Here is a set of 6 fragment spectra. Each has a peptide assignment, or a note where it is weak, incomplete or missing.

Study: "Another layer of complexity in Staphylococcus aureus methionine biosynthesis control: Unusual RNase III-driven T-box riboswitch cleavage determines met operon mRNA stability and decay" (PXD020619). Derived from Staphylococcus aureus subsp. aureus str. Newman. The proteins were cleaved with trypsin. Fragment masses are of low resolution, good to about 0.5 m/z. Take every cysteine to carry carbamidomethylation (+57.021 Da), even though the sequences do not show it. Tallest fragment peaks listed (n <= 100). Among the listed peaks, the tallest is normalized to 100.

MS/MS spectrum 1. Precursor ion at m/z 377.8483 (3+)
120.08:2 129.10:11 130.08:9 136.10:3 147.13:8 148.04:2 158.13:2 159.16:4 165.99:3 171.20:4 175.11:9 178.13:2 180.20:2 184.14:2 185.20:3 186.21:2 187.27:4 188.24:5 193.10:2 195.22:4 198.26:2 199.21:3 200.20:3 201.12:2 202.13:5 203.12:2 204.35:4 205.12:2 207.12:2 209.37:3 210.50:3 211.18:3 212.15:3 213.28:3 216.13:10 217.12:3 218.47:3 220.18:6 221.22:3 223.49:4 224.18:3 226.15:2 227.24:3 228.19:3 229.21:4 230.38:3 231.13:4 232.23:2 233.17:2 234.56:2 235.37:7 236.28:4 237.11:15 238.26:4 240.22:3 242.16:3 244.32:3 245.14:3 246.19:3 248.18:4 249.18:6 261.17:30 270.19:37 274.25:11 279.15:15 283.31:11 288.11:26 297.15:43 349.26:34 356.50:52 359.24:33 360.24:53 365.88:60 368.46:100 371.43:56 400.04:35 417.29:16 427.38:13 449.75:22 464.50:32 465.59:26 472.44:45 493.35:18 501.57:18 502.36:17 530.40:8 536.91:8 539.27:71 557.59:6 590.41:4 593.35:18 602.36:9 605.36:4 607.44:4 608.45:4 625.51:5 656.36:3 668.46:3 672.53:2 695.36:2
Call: SKFTEYDNK
Confidence in the match: high, 95%
Mods: none; Taxon: Staphylococcus aureus
Marked peaks: 147.13 y_1 +K, 261.17 y_2 +N, 539.27 y_4 +YD, 270.19 y_4(2+), 668.46 y_5 +E, 349.26 y_8(3+) +KFT, 216.13 b_2 +SK, 593.35 b_5 +FTE, 297.15 b_5(2+), 493.35 b_8(2+) +YDN, 129.10 y_1-18, 449.75 y_7-18(2+), 427.38 b_7-18(2+), 136.10 imm. Y

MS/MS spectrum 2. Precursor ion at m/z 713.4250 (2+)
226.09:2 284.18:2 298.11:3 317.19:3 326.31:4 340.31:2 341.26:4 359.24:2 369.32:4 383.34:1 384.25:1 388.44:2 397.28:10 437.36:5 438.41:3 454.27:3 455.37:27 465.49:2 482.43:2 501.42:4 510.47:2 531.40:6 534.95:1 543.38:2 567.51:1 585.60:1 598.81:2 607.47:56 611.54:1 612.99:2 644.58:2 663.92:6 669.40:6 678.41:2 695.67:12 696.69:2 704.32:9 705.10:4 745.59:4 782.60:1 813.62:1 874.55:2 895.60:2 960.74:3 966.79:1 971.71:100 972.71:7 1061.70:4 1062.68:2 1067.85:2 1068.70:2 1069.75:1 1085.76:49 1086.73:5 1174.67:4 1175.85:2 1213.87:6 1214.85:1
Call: VIKNPETIATAIR
Confidence in the match: very high, 99%
Mods: none; Taxon: Staphylococcus aureus
Marked peaks: 359.24 y_3 +AIR, 531.40 y_5 +AT, 644.58 y_6 +I, 745.59 y_7 +T, 971.71 y_9 +PE, 1085.76 y_10 +N, 1213.87 y_11 +K, 607.47 y_11(2+), 455.37 b_4, 782.60 b_7 +PET, 895.60 b_8 +I, 1068.70 y_10-17, 437.36 b_4-18, 704.32 p-18(2+), 972.71 y_9 isotope, 1069.75 y_10-17 isotope, 1086.73 y_10 isotope, 1214.85 y_11 isotope

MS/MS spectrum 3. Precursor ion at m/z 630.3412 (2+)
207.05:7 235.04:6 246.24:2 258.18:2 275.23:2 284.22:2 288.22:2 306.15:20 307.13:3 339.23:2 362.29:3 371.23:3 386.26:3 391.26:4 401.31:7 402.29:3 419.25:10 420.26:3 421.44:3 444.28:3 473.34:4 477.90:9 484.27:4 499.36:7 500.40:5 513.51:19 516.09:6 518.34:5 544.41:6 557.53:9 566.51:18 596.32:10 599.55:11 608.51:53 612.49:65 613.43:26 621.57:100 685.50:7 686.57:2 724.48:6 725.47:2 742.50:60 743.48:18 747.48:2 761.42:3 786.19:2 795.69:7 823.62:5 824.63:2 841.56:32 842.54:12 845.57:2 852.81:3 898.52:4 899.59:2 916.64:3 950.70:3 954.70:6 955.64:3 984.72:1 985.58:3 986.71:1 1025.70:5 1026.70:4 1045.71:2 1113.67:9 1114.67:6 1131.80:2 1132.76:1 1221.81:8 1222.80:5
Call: SFALVGGEHSKK
Confidence in the match: very high, 99%
Mods: none; Taxon: Staphylococcus aureus
Marked peaks: 275.23 y_2 +KK, 362.29 y_3 +S, 499.36 y_4 +H, 685.50 y_6 +GE, 742.50 y_7 +G, 841.56 y_8 +V, 954.70 y_9 +L, 477.90 y_9(2+), 1025.70 y_10 +A, 513.51 y_10(2+), 235.04 b_2 +SF, 306.15 b_3 +A, 419.25 b_4 +L, 518.34 b_5 +V, 761.42 b_8 +GGE, 898.52 b_9 +H, 985.58 b_10 +S, 1113.67 b_11 +K, 557.53 b_11(2+), 724.48 y_7-18, 823.62 y_8-18, 288.22 b_3-18, 401.31 b_4-18, 391.26 a_4, 621.57 p-18(2+), 420.26 b_4 isotope, 686.57 y_6 isotope, 824.63 y_8-18 isotope, 842.54 y_8 isotope, 899.59 b_9 isotope, 955.64 y_9 isotope, 986.71 b_10 isotope, 1026.70 y_10 isotope, 1114.67 b_11 isotope

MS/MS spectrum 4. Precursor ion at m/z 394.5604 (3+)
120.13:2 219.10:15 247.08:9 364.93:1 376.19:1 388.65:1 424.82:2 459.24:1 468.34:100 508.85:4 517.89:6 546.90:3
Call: FVSGLEFVKR
Confidence in the match: high, 90%
Mods: none; Taxon: Staphylococcus aureus
Marked peaks: 424.82 y_7(2+), 468.34 y_8(2+) +S, 517.89 y_9(2+) +V, 247.08 b_2 +FV, 508.85 y_9-18(2+), 219.10 a_2

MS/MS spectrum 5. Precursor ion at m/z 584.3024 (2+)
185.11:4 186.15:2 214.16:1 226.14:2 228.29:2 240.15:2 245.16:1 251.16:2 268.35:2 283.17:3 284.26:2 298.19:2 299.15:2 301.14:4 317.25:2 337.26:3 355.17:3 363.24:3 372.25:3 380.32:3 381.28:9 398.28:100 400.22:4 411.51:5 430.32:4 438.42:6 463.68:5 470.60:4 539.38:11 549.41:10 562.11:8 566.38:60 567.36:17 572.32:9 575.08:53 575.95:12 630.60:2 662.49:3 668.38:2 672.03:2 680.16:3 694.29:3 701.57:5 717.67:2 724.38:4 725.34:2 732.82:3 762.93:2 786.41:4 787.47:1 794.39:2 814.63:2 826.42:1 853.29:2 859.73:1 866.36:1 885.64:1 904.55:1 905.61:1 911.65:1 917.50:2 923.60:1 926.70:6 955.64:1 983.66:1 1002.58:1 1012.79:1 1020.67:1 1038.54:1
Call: no peptide assigned

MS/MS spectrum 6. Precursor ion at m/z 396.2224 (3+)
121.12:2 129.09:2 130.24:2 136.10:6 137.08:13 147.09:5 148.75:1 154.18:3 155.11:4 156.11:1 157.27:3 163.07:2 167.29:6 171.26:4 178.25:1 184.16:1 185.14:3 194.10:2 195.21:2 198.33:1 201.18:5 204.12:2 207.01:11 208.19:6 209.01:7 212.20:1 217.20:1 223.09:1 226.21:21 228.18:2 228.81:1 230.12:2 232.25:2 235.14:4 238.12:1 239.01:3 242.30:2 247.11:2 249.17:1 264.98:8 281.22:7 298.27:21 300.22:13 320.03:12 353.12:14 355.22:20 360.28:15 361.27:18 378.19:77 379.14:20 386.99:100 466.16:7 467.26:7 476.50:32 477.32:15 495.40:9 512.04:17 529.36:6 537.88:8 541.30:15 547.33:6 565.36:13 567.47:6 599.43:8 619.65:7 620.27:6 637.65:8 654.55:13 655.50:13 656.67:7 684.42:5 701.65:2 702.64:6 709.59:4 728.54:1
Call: no peptide assigned